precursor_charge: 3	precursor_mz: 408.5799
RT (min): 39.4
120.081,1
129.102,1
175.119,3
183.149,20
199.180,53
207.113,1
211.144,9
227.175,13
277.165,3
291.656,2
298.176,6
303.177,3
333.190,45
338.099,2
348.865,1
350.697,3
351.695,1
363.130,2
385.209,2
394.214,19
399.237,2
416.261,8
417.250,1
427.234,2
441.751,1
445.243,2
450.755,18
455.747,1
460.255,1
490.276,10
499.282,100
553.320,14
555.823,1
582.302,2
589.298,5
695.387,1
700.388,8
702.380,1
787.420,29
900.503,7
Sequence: LIPLSFHLQR [99%]
Mods: none
Precursor mass error: -0.6 ppm
Share of listed intensity explained: 95%
Precursor neutral mass: 1222.718 Da
Assignments:
120.081,1 (imm. F)
129.102,1 (?)
175.119,3 (y1)
183.149,20 (internal-IP-CO)
199.180,53 (a2)
207.113,1 (?)
211.144,9 (internal-IP)
227.175,13 (b2)
277.165,3 (y4^2)
291.656,2 (?)
298.176,6 (internal-PLS)
303.177,3 (y2)
333.190,45 (y8^3)
338.099,2 (?)
348.865,1 (?)
350.697,3 (y5^2)
351.695,1 (?)
363.130,2 (?)
385.209,2 (y6-H2O^2)
394.214,19 (y6^2)
399.237,2 (y3-NH3)
416.261,8 (y3)
417.250,1 (?)
427.234,2 (?)
441.751,1 (y7-H2O^2)
445.243,2 (internal-PLSF)
450.755,18 (y7^2)
455.747,1 (?)
460.255,1 (?)
490.276,10 (y8-H2O^2)
499.282,100 (y8^2)
553.320,14 (y4)
555.823,1 (y9^2)
582.302,2 (internal-PLSFH)
589.298,5 (?)
695.387,1 (internal-PLSFHL)
700.388,8 (y5)
702.380,1 (?)
787.420,29 (y6)
900.503,7 (y7)

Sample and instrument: Conditions of this sample: run type: standard. Precursor fragmentation: HCD. Source: synthetic peptides.